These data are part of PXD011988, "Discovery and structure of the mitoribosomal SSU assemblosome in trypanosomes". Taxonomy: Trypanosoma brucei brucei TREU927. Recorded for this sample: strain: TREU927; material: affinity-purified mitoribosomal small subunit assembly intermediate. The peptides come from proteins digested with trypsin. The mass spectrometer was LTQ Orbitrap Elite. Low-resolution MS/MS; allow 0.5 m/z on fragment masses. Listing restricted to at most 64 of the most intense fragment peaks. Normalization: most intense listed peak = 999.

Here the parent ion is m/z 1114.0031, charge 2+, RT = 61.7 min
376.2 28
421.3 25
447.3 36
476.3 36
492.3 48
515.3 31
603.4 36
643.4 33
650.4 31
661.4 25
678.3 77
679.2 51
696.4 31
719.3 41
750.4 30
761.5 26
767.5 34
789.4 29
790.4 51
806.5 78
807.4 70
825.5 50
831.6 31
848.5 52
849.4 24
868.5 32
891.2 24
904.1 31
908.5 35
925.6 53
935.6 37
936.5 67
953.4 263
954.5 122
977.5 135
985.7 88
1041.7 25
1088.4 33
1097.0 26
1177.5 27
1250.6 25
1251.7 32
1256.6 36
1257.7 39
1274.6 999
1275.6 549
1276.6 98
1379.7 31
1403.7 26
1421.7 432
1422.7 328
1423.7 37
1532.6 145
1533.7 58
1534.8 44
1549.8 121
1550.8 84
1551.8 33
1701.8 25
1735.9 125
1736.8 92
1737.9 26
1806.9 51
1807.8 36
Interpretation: WAYAWQFPAEEEQDDITK (confident)
Monoisotopic mass: 2225.9906 Da | Mass error: +0.5 ppm | Matched intensity: 82% | Backbone bonds with an ion: 11 of 17 | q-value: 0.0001 | Protein: PROP1-like PPR domain-containing protein (TB927.1.2990, Q4GYS4) | Order not fixed by the main ion series: W1-A2, A9-E10, Q13-D14, D15-K18
Annotated peaks:
1274.6: y11
1275.6: y11 M+1
1421.7: y12
1422.7: y12 M+1
953.4: b7
1532.6: y13-NH3
977.5: y8
1735.9: y14
954.5: b7 M+1
1549.8: y13
1736.8: y14 M+1
985.7: y16 2+
1550.8: y13 M+1
806.5: b6
678.3: b5
936.5: b7-NH3
1533.7: y13-NH3 M+1
925.6: a7
848.5: y7
1806.9: y15
492.3: b4
719.3: y6
1257.7: y11-NH3
935.6: b7-H2O
476.3: y4
1256.6: y11-H2O
1807.8: y15 M+1
1088.4: y9-H2O
868.5: y14 2+
1379.7: b11
650.4: a5
904.1: y15 2+
789.4: b6-NH3
1177.5: y10
1403.7: y12-H2O
1250.6: b10
421.3: b3
849.4: y7 M+1